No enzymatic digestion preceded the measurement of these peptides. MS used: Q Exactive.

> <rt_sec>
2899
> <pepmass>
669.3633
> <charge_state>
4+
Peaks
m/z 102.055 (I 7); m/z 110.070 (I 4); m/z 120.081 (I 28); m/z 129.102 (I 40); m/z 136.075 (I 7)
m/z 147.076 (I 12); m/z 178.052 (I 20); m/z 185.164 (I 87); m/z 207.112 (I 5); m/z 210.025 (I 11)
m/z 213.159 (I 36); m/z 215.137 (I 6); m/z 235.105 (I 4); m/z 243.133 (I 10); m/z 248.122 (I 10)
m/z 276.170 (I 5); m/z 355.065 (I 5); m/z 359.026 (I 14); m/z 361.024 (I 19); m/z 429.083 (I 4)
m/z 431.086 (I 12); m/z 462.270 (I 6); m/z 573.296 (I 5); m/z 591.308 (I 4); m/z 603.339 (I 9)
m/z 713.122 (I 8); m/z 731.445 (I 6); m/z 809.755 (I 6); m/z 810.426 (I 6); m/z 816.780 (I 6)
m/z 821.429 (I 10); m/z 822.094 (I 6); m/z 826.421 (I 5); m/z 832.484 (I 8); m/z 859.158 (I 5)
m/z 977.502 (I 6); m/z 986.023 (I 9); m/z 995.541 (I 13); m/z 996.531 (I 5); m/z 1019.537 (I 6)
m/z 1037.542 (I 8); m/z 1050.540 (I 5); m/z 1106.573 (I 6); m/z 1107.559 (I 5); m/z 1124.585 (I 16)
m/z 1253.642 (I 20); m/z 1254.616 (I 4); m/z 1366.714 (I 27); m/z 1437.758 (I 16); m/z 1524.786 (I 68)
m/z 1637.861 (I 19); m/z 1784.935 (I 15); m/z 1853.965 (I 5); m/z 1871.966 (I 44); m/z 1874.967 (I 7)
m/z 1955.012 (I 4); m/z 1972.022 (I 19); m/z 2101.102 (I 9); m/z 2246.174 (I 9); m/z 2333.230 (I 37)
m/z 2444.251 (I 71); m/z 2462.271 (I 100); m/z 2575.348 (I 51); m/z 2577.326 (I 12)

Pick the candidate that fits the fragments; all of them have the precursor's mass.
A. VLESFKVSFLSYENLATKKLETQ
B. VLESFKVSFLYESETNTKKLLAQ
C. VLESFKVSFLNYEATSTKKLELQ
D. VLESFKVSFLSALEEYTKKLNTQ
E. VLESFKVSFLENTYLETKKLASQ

The peptide is VLESFKVSFLSALEEYTKKLNTQ (D). The b and y ions that match come to 14 for A, 12 for B, 12 for C, 21 for D and 12 for E.

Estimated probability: 0.99
Fragment matches:
mz,ion
102.055,Imm-E
120.081,Imm-F
136.075,Imm-Y
147.076,y1
185.164,a2
207.112,internal-SF-CO
213.159,b2
215.137,internal-LE-CO
235.105,internal-SF
243.133,internal-LE
248.122,y2
276.170,internal-FK
462.270,internal-SFKV
603.339,y5
731.445,y6
810.426,y14-H2O²⁺
821.429,y21³⁺
832.484,y7
977.502,y17-NH3²⁺
986.023,y17²⁺
995.541,y8
1106.573,y9-H2O
1107.559,y9-NH3
1124.585,y9
1253.642,y10
1366.714,y11
1437.758,y12
1524.786,y13
1637.861,y14
1784.935,y15
1853.965,y16-H2O
1871.966,y16
2246.174,y19
2333.230,y20
2444.251,y21-H2O
2462.271,y21
2575.348,y22